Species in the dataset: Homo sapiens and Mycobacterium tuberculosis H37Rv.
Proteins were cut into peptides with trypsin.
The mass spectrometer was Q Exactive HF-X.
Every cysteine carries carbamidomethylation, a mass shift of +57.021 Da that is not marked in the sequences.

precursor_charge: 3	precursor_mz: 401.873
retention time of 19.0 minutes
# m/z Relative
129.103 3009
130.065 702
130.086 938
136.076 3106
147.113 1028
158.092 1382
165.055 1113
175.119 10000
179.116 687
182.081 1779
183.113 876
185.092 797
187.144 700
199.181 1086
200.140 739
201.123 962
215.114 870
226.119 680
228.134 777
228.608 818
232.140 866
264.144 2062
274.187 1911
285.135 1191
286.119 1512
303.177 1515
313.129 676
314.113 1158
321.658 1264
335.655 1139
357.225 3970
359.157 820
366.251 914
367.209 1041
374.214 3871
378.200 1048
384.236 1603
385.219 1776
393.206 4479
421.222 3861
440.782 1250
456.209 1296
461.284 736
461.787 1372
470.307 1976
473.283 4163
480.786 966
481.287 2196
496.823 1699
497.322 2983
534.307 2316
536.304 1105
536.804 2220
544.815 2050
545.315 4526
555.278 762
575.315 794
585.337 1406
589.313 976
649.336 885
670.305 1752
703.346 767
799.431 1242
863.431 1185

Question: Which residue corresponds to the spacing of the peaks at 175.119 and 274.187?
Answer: Delta = 99.068; match: valine (V) (residue mass 99.068).

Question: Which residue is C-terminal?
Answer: Arginine [R].

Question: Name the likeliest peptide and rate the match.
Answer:
* PDKDVDIM[+15.9949]VR (99%)

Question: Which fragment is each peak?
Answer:
| m/z | ion |
|---|---|
| 175.119 | y1 |
| 274.187 | y2 |
| 421.222 | y3 |
| 534.307 | y4 |
| 649.336 | y5 |
| 863.431 | y7 |
| 456.209 | b4 |
| 228.608 | b4 2+ |
| 555.278 | b5 |
| 670.305 | b6 |
| 335.655 | b6 2+ |
| 158.092 | y1-NH3 |
| 357.225 | y3-CH4SO |
| 470.307 | y4-CH4SO |
| 585.337 | y5-CH4SO |
| 799.431 | y7-CH4SO |
| 185.092 | a2 |
| 359.157 | internal DKD |

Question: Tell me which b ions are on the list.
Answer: b4, b5 and b6.

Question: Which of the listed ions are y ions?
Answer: y1, y2, y3, y4, y5 and y7.

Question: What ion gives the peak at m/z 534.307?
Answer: At m/z 534.307 the ion is y4, which denotes the last 4 residues (IMVR), charge 1+.